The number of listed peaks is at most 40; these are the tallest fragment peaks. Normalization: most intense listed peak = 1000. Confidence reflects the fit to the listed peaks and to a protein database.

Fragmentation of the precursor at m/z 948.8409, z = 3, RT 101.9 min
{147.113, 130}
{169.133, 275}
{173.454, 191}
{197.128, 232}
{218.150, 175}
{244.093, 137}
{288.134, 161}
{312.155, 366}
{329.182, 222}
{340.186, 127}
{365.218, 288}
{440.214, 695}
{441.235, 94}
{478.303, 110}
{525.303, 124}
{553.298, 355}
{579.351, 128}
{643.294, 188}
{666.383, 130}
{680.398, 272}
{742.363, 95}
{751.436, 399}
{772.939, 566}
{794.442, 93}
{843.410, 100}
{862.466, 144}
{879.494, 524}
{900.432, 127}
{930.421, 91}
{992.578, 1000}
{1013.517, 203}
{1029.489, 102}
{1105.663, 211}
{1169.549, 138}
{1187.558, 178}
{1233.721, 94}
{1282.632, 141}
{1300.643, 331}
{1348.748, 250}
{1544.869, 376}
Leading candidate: WTPELTSDVTGIPVDQIIQATTLFAK - 99%
PTMs: none
Molecular formula: C130H206N30O41
Calculated monoisotopic mass: 2843.4957 Da
Explained intensity: 88%
Bonds covered: 17 of 25
Protein match: Formate dehydrogenase, catalytic subunit alpha FdhA (fdhA3, A0AA86AQU3)
Location: 310-335
Residues whose order the peaks leave open: W1-T2, P3-D8, T10-G11, P13-V14
Labelled peaks:
y9 992.578
internal PVDQ 440.214
y14++ 772.939
y8 879.494
y7 751.436
y14 1544.869
internal PVD 312.155
internal PVDQI 553.298
b12 1300.643
y3 365.218
internal PV-CO 169.133
y6 680.398
y12 1348.748
internal PV 197.128
y10 1105.663
internal PELTSD 643.294
b11 1187.558
y2 218.150
b2 288.134
y8-NH3 862.466
b12-H2O 1282.632
b11-H2O 1169.549
internal DQ 244.093
y1 147.113
internal PVDQII 666.383
y5 579.351
internal PEL 340.186
y4 478.303
b9 1029.489
internal TPEL 441.235
y11 1233.721
b8 930.421

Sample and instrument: The study covers Sulfurospirillum multivorans and Sulfurospirillum cavolei NBRC 109482. Protease used: trypsin. Measured on Orbitrap Fusion (HCD).